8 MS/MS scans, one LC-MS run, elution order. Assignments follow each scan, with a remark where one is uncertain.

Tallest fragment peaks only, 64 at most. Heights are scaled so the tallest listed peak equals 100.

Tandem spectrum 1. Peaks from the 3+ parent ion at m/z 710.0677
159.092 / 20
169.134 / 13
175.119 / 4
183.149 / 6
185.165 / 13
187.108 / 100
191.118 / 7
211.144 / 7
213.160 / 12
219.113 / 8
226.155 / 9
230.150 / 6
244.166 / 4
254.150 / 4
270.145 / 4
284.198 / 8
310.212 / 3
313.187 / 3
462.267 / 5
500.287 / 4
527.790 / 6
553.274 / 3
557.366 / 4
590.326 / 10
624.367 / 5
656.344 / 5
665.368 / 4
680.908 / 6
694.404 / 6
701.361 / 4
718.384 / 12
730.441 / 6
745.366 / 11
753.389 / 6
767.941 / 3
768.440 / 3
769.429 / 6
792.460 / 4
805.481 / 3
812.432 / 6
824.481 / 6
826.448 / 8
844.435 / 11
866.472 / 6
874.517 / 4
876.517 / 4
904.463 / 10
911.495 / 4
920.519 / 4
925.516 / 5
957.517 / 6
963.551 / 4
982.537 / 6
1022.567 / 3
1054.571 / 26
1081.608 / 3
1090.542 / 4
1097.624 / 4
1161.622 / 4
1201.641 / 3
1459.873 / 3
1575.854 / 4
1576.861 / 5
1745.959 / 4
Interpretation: LVAFSFVGVKPEIMGIGPVPA
Certainty: fairly high, 90%
Lower-ranked matches: none
Precursor neutral mass: 2127.181 Da
Identified fragments:
159.092 / 20 unknown
169.134 / 13 unknown
175.119 / 4 unknown
183.149 / 6 unknown
185.165 / 13 a2+
187.108 / 100 y2+
191.118 / 7 unknown
211.144 / 7 unknown
213.160 / 12 b2+
219.113 / 8 unknown
226.155 / 9 unknown
230.150 / 6 unknown
244.166 / 4 unknown
254.150 / 4 GPV internal
270.145 / 4 unknown
284.198 / 8 b3+
310.212 / 3 unknown
313.187 / 3 unknown
462.267 / 5 unknown
500.287 / 4 b5-H2O+
527.790 / 6 unknown
553.274 / 3 unknown
557.366 / 4 unknown
590.326 / 10 unknown
624.367 / 5 unknown
656.344 / 5 unknown
665.368 / 4 b6+
680.908 / 6 unknown
694.404 / 6 b13++
701.361 / 4 unknown
718.384 / 12 unknown
730.441 / 6 unknown
745.366 / 11 unknown
753.389 / 6 unknown
767.941 / 3 unknown
768.440 / 3 unknown
769.429 / 6 unknown
792.460 / 4 unknown
805.481 / 3 unknown
812.432 / 6 unknown
824.481 / 6 unknown
826.448 / 8 unknown
844.435 / 11 unknown
866.472 / 6 unknown
874.517 / 4 unknown
876.517 / 4 unknown
904.463 / 10 unknown
911.495 / 4 unknown
920.519 / 4 b9+
925.516 / 5 unknown
957.517 / 6 unknown
963.551 / 4 unknown
982.537 / 6 unknown
1022.567 / 3 unknown
1054.571 / 26 unknown
1081.608 / 3 unknown
1090.542 / 4 unknown
1097.624 / 4 unknown
1161.622 / 4 unknown
1201.641 / 3 unknown
1459.873 / 3 unknown
1575.854 / 4 b15+
1576.861 / 5 b15+ iso1
1745.959 / 4 b17+

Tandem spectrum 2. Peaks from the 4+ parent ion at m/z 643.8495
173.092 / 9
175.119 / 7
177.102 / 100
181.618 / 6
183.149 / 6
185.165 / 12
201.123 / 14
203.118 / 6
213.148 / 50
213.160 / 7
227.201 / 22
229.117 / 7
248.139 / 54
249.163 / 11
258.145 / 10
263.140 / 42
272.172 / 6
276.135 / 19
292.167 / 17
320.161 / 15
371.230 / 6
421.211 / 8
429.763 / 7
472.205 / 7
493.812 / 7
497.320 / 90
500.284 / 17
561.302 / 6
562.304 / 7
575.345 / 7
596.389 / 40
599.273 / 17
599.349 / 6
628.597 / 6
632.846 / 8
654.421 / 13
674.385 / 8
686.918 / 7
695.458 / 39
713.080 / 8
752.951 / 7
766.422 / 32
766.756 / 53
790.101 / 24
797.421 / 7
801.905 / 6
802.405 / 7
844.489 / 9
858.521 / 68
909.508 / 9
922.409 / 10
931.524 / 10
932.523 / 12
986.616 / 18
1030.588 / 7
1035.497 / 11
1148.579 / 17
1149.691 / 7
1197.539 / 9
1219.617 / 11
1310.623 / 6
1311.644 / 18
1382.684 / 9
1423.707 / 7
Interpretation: [+57.0215]-FAC[+57.0215]FERTVELLYKYVVPKPR
Certainty: medium, 70%
Lower-ranked matches: none
Precursor neutral mass: 2571.369 Da
Identified fragments:
173.092 / 9 unknown
175.119 / 7 y1+
177.102 / 100 a1+
181.618 / 6 unknown
183.149 / 6 unknown
185.165 / 12 unknown
201.123 / 14 TV internal
203.118 / 6 unknown
213.148 / 50 unknown
213.160 / 7 unknown
227.201 / 22 unknown
229.117 / 7 VE internal
248.139 / 54 a2+
249.163 / 11 y4++
258.145 / 10 unknown
263.140 / 42 YV internal
272.172 / 6 y2+
276.135 / 19 b2+
292.167 / 17 YK internal
320.161 / 15 unknown
371.230 / 6 unknown
421.211 / 8 unknown
429.763 / 7 y7++
472.205 / 7 unknown
493.812 / 7 y8++
497.320 / 90 y4+
500.284 / 17 unknown
561.302 / 6 unknown
562.304 / 7 unknown
575.345 / 7 y9++
596.389 / 40 y5+
599.273 / 17 b9++
599.349 / 6 unknown
628.597 / 6 unknown
632.846 / 8 unknown
654.421 / 13 unknown
674.385 / 8 unknown
686.918 / 7 unknown
695.458 / 39 y6+
713.080 / 8 y17+++
752.951 / 7 y12++
766.422 / 32 y18+++
766.756 / 53 y18+++ iso1
790.101 / 24 y19+++
797.421 / 7 unknown
801.905 / 6 unknown
802.405 / 7 unknown
844.489 / 9 y14-NH3++
858.521 / 68 y7+
909.508 / 9 unknown
922.409 / 10 unknown
931.524 / 10 unknown
932.523 / 12 unknown
986.616 / 18 y8+
1030.588 / 7 unknown
1035.497 / 11 unknown
1148.579 / 17 unknown
1149.691 / 7 y9+
1197.539 / 9 b9+
1219.617 / 11 unknown
1310.623 / 6 b10+
1311.644 / 18 unknown
1382.684 / 9 unknown
1423.707 / 7 b11+

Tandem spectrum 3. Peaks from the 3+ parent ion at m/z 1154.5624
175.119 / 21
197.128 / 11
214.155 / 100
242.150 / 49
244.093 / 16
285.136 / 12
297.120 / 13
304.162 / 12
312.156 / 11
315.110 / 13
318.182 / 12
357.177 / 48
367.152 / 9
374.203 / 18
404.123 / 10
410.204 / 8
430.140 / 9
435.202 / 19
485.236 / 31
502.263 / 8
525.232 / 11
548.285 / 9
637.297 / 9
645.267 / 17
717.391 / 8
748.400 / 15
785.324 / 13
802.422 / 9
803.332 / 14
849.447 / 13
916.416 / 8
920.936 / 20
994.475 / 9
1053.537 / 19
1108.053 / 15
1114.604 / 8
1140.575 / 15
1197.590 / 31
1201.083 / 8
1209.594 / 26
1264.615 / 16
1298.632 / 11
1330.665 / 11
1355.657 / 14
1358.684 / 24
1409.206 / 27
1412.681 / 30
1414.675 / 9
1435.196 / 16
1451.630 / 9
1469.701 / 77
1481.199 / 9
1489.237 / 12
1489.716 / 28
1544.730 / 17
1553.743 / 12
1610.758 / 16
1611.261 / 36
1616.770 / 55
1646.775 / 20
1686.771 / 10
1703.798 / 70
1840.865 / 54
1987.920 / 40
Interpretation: [+57.0215]-LADQC[+57.0215]TGLQGFLIFHSFGGGTGSGFTSLLMER
Certainty: medium, 70%
Lower-ranked matches: none
Precursor neutral mass: 3460.665 Da
Identified fragments:
175.119 / 21 y1+
197.128 / 11 unknown
214.155 / 100 a2+
242.150 / 49 b2+
244.093 / 16 DQ internal
285.136 / 12 FH internal
297.120 / 13 unknown
304.162 / 12 y2+
312.156 / 11 unknown
315.110 / 13 unknown
318.182 / 12 GFL internal
357.177 / 48 b3+
367.152 / 9 unknown
374.203 / 18 unknown
404.123 / 10 DQC[+57.0215] internal
410.204 / 8 unknown
430.140 / 9 unknown
435.202 / 19 y3+
485.236 / 31 b4+
502.263 / 8 unknown
525.232 / 11 unknown
548.285 / 9 y4+
637.297 / 9 unknown
645.267 / 17 b5+
717.391 / 8 unknown
748.400 / 15 y6+
785.324 / 13 b7-H2O+
802.422 / 9 unknown
803.332 / 14 b7+
849.447 / 13 y7+
916.416 / 8 b8+
920.936 / 20 y18++
994.475 / 9 y19++
1053.537 / 19 y9+
1108.053 / 15 unknown
1114.604 / 8 unknown
1140.575 / 15 y10+
1197.590 / 31 y11+
1201.083 / 8 y23-NH3++
1209.594 / 26 y23++
1264.615 / 16 y24-H2O++
1298.632 / 11 y12+
1330.665 / 11 unknown
1355.657 / 14 y13+
1358.684 / 24 y26++
1409.206 / 27 y27++
1412.681 / 30 y14+
1414.675 / 9 unknown
1435.196 / 16 unknown
1451.630 / 9 unknown
1469.701 / 77 y15+
1481.199 / 9 unknown
1489.237 / 12 y28++
1489.716 / 28 unknown
1544.730 / 17 y29-NH3++
1553.743 / 12 unknown
1610.758 / 16 y30++
1611.261 / 36 y30++ iso1
1616.770 / 55 y16+
1646.775 / 20 unknown
1686.771 / 10 y17-NH3+
1703.798 / 70 y17+
1840.865 / 54 y18+
1987.920 / 40 y19+

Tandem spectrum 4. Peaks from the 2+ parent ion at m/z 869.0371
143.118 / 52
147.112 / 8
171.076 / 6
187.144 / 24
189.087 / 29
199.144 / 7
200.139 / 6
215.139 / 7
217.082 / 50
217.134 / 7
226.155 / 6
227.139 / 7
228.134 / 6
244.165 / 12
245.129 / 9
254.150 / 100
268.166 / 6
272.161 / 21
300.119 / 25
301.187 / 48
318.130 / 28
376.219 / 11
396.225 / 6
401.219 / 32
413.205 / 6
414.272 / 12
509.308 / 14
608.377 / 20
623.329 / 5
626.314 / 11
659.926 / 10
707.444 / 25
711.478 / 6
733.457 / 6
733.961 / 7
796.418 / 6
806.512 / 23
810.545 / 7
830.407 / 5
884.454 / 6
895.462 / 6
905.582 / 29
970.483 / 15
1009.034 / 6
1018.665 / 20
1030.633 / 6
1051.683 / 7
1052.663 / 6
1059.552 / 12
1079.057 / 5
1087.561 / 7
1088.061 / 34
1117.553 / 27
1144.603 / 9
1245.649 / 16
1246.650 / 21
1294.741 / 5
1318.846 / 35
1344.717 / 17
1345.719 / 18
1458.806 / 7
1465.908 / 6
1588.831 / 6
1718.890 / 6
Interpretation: [+57.0215]-ITFPGLQLVVVVLPGK
Certainty: medium, 70%
Lower-ranked matches: none
Precursor neutral mass: 1736.060 Da
Identified fragments:
143.118 / 52 a1+
147.112 / 8 y1+
171.076 / 6 unknown
187.144 / 24 unknown
189.087 / 29 unknown
199.144 / 7 unknown
200.139 / 6 unknown
215.139 / 7 unknown
217.082 / 50 unknown
217.134 / 7 unknown
226.155 / 6 unknown
227.139 / 7 unknown
228.134 / 6 unknown
244.165 / 12 a2+
245.129 / 9 unknown
254.150 / 100 b2-H2O+
268.166 / 6 PGL internal
272.161 / 21 b2+
300.119 / 25 unknown
301.187 / 48 y3+
318.130 / 28 unknown
376.219 / 11 unknown
396.225 / 6 PGLQ internal
401.219 / 32 b3-H2O+
413.205 / 6 unknown
414.272 / 12 y4+
509.308 / 14 PGLQL internal
608.377 / 20 PGLQLV internal
623.329 / 5 unknown
626.314 / 11 unknown
659.926 / 10 y13++
707.444 / 25 unknown
711.478 / 6 y7+
733.457 / 6 y14++
733.961 / 7 y14++ iso1
796.418 / 6 unknown
806.512 / 23 unknown
810.545 / 7 y8+
830.407 / 5 unknown
884.454 / 6 unknown
895.462 / 6 unknown
905.582 / 29 unknown
970.483 / 15 unknown
1009.034 / 6 unknown
1018.665 / 20 unknown
1030.633 / 6 unknown
1051.683 / 7 y10+
1052.663 / 6 unknown
1059.552 / 12 unknown
1079.057 / 5 unknown
1087.561 / 7 unknown
1088.061 / 34 unknown
1117.553 / 27 unknown
1144.603 / 9 unknown
1245.649 / 16 unknown
1246.650 / 21 unknown
1294.741 / 5 unknown
1318.846 / 35 y13+
1344.717 / 17 unknown
1345.719 / 18 unknown
1458.806 / 7 unknown
1465.908 / 6 y14+
1588.831 / 6 unknown
1718.890 / 6 unknown

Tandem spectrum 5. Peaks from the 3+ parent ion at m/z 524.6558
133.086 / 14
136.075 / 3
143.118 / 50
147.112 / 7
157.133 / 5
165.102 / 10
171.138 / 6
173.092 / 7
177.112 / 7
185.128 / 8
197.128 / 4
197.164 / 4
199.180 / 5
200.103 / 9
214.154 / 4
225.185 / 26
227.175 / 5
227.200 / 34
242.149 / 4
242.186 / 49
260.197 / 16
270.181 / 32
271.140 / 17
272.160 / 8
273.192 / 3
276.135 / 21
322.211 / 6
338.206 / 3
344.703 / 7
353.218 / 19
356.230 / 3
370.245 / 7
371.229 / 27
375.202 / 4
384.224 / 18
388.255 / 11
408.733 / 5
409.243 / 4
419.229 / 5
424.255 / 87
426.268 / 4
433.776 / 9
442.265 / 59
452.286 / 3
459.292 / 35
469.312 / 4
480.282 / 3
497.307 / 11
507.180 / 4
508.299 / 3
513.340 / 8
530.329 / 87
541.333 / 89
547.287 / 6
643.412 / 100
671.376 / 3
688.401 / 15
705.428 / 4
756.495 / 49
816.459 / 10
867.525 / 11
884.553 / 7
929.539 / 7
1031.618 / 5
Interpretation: [+57.0215]-LVTAVFQILAAQLK
Certainty: medium, 75%
Lower-ranked matches: none
Precursor neutral mass: 1570.946 Da
Identified fragments:
133.086 / 14 unknown
136.075 / 3 unknown
143.118 / 50 a1+
147.112 / 7 y1+
157.133 / 5 LA-CO internal
165.102 / 10 unknown
171.138 / 6 unknown
173.092 / 7 TA internal
177.112 / 7 unknown
185.128 / 8 LA internal
197.128 / 4 unknown
197.164 / 4 unknown
199.180 / 5 IL-CO internal
200.103 / 9 AQ internal
214.154 / 4 QI-CO internal
225.185 / 26 unknown
227.175 / 5 IL internal
227.200 / 34 unknown
242.149 / 4 QI internal
242.186 / 49 a2+
260.197 / 16 y2+
270.181 / 32 b2+
271.140 / 17 AAQ internal
272.160 / 8 VTA internal
273.192 / 3 unknown
276.135 / 21 FQ internal
322.211 / 6 y6++
338.206 / 3 unknown
344.703 / 7 unknown
353.218 / 19 b3-H2O+
356.230 / 3 unknown
370.245 / 7 y3-H2O+
371.229 / 27 b3+
375.202 / 4 VFQ internal
384.224 / 18 LAAQ internal
388.255 / 11 y3+
408.733 / 5 unknown
409.243 / 4 unknown
419.229 / 5 TAVF internal
424.255 / 87 b4-H2O+
426.268 / 4 QILA internal
433.776 / 9 unknown
442.265 / 59 b4+
452.286 / 3 unknown
459.292 / 35 y4+
469.312 / 4 unknown
480.282 / 3 unknown
497.307 / 11 unknown
507.180 / 4 unknown
508.299 / 3 unknown
513.340 / 8 a5+
530.329 / 87 y5+
541.333 / 89 b5+
547.287 / 6 unknown
643.412 / 100 y6+
671.376 / 3 unknown
688.401 / 15 b6+
705.428 / 4 unknown
756.495 / 49 y7+
816.459 / 10 b7+
867.525 / 11 y8-NH3+
884.553 / 7 y8+
929.539 / 7 b8+
1031.618 / 5 y9+

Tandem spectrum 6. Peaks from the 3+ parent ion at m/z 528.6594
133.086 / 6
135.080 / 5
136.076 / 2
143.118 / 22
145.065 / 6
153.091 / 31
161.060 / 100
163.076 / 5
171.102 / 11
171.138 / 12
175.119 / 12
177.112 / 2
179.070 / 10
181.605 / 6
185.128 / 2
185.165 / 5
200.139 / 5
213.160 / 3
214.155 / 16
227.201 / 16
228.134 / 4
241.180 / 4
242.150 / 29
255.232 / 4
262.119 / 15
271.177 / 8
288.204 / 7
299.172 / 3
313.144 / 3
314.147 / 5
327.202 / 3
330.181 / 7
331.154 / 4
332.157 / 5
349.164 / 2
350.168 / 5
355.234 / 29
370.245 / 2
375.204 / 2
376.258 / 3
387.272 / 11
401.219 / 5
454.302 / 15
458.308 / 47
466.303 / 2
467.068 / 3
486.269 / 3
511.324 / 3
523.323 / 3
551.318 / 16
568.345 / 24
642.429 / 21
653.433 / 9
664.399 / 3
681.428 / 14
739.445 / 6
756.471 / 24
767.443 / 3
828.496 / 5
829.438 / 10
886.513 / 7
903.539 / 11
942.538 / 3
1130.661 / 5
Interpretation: [+57.0215]-LALVGGIFNLAAVLR
Certainty: medium, 70%
Lower-ranked matches: none
Precursor neutral mass: 1582.956 Da
Identified fragments:
133.086 / 6 unknown
135.080 / 5 unknown
136.076 / 2 unknown
143.118 / 22 a1+
145.065 / 6 unknown
153.091 / 31 unknown
161.060 / 100 unknown
163.076 / 5 unknown
171.102 / 11 unknown
171.138 / 12 unknown
175.119 / 12 y1+
177.112 / 2 unknown
179.070 / 10 unknown
181.605 / 6 unknown
185.128 / 2 AL internal
185.165 / 5 LV-CO internal
200.139 / 5 NL-CO internal
213.160 / 3 LV internal
214.155 / 16 a2+
227.201 / 16 unknown
228.134 / 4 NL internal
241.180 / 4 unknown
242.150 / 29 b2+
255.232 / 4 unknown
262.119 / 15 FN internal
271.177 / 8 y2-NH3+
288.204 / 7 y2+
299.172 / 3 NLA internal
313.144 / 3 unknown
314.147 / 5 unknown
327.202 / 3 LVGG internal
330.181 / 7 unknown
331.154 / 4 unknown
332.157 / 5 unknown
349.164 / 2 unknown
350.168 / 5 unknown
355.234 / 29 b3+
370.245 / 2 y3-NH3+
375.204 / 2 IFN internal
376.258 / 3 unknown
387.272 / 11 y3+
401.219 / 5 unknown
454.302 / 15 b4+
458.308 / 47 y4+
466.303 / 2 unknown
467.068 / 3 unknown
486.269 / 3 unknown
511.324 / 3 b5+
523.323 / 3 unknown
551.318 / 16 unknown
568.345 / 24 b6+
642.429 / 21 y6+
653.433 / 9 a7+
664.399 / 3 unknown
681.428 / 14 b7+
739.445 / 6 y7-NH3+
756.471 / 24 y7+
767.443 / 3 unknown
828.496 / 5 b8+
829.438 / 10 unknown
886.513 / 7 y8-NH3+
903.539 / 11 y8+
942.538 / 3 b9+
1130.661 / 5 y11+

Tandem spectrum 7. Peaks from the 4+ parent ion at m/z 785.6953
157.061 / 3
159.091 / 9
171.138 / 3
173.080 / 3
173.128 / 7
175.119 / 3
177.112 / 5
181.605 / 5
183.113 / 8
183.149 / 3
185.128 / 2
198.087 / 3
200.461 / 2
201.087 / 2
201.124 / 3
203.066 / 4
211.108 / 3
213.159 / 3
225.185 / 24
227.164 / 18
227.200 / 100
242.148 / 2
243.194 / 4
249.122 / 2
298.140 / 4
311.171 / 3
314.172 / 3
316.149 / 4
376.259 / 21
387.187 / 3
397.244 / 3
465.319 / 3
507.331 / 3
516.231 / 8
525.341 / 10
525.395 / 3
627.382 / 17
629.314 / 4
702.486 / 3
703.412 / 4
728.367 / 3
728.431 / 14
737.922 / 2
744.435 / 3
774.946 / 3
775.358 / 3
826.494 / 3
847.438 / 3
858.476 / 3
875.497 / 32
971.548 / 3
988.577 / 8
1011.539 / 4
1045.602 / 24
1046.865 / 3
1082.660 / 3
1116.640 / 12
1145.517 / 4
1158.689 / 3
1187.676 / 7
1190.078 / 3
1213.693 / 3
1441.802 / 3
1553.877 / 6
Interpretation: SDLAEIVSTIKPSVLIGASAAAGIFTPEILR
Certainty: fairly high, 90%
Lower-ranked matches: none
Precursor neutral mass: 3138.752 Da
Identified fragments:
157.061 / 3 unknown
159.091 / 9 unknown
171.138 / 3 unknown
173.080 / 3 unknown
173.128 / 7 unknown
175.119 / 3 y1+
177.112 / 5 unknown
181.605 / 5 unknown
183.113 / 8 unknown
183.149 / 3 unknown
185.128 / 2 unknown
198.087 / 3 unknown
200.461 / 2 unknown
201.087 / 2 unknown
201.124 / 3 unknown
203.066 / 4 b2+
211.108 / 3 unknown
213.159 / 3 unknown
225.185 / 24 unknown
227.164 / 18 unknown
227.200 / 100 unknown
242.148 / 2 IGA internal
243.194 / 4 unknown
249.122 / 2 unknown
298.140 / 4 b3-H2O+
311.171 / 3 unknown
314.172 / 3 LAE internal
316.149 / 4 b3+
376.259 / 21 unknown
387.187 / 3 b4+
397.244 / 3 PSVL internal
465.319 / 3 unknown
507.331 / 3 unknown
516.231 / 8 b5+
525.341 / 10 unknown
525.395 / 3 unknown
627.382 / 17 y5+
629.314 / 4 b6+
702.486 / 3 unknown
703.412 / 4 unknown
728.367 / 3 unknown
728.431 / 14 y6+
737.922 / 2 unknown
744.435 / 3 unknown
774.946 / 3 unknown
775.358 / 3 unknown
826.494 / 3 unknown
847.438 / 3 unknown
858.476 / 3 y7-NH3+
875.497 / 32 y7+
971.548 / 3 y8-NH3+
988.577 / 8 y8+
1011.539 / 4 b10-H2O+
1045.602 / 24 y9+
1046.865 / 3 unknown
1082.660 / 3 unknown
1116.640 / 12 y10+
1145.517 / 4 unknown
1158.689 / 3 unknown
1187.676 / 7 y11+
1190.078 / 3 unknown
1213.693 / 3 unknown
1441.802 / 3 unknown
1553.877 / 6 b15+

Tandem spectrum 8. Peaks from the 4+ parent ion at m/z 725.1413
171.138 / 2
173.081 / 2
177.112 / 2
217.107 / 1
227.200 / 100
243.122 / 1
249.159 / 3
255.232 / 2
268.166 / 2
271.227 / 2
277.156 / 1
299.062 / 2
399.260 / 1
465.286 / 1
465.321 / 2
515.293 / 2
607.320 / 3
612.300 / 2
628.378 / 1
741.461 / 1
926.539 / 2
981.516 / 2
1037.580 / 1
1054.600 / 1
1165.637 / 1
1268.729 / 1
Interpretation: ATLIPGGSEALIYATLSGTVGAFVPFTSR at M+1
Certainty: low, 60%
Lower-ranked matches: none
Precursor neutral mass: 2896.536 Da (M+1 peak)
Identified fragments:
171.138 / 2 unknown
173.081 / 2 unknown
177.112 / 2 unknown
217.107 / 1 unknown
227.200 / 100 unknown
243.122 / 1 unknown
249.159 / 3 unknown
255.232 / 2 unknown
268.166 / 2 b3-H2O+
271.227 / 2 unknown
277.156 / 1 unknown
299.062 / 2 unknown
399.260 / 1 b4+
465.286 / 1 unknown
465.321 / 2 unknown
515.293 / 2 unknown
607.320 / 3 y5+
612.300 / 2 unknown
628.378 / 1 unknown
741.461 / 1 unknown
926.539 / 2 unknown
981.516 / 2 y9+
1037.580 / 1 unknown
1054.600 / 1 unknown
1165.637 / 1 unknown
1268.729 / 1 unknown

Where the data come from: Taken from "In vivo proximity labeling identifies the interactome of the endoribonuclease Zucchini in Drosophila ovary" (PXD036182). Origin (species): Drosophila melanogaster. Experimental condition: material: ovary; genotype: transgenic Zucchini-TurboID; treatment: bait: Zucchini-TurboID; extract: streptavidin-enriched biotinylated peptides. Proteolytic enzyme: trypsin. Mass spectrometer Orbitrap Eclipse, fragmentation HCD.